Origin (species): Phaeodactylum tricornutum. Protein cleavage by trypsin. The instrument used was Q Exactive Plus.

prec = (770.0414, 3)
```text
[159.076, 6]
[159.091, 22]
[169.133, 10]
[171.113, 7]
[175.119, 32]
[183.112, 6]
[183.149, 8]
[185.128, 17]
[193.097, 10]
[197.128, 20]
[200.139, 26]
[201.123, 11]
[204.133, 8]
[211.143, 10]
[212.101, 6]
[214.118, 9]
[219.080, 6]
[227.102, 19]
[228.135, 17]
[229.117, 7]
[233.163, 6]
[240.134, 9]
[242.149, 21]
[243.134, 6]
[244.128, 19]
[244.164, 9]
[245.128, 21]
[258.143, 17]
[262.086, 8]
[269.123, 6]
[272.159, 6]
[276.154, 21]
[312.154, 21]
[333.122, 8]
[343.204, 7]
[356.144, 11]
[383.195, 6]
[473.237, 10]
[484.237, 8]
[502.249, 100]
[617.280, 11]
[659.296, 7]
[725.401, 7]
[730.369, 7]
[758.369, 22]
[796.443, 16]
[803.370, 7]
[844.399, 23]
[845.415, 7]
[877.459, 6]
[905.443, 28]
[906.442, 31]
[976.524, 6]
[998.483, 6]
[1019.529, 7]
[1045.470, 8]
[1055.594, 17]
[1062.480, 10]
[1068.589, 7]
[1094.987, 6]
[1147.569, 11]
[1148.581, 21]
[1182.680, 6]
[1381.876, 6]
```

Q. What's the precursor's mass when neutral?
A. The m/z less the proton mass (1.00728), all multiplied by 3, is 2307.102 Da.

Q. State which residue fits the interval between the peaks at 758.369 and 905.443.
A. The interval measures 147.074 and matches phenylalanine (F), residue mass 147.068.

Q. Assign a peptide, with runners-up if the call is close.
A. VPFLDADFLEVAM[+15.9949]NLDPEEK, probability 99%

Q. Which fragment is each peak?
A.
  276.15 y2
  502.25 y4
  617.28 y5
  730.37 y6
  844.40 y7
  1062.48 y9
  197.13 b2
  758.37 b7
  905.44 b8
  1147.57 b10
  258.14 y2-H2O
  484.24 y4-H2O
  998.48 y9-CH4SO
  1045.47 y9-NH3
  169.13 a2
  333.12 internal-AM[+15.9949]N
  356.14 internal-PEE
  473.24 internal-PFLD
  906.44 b8 M+1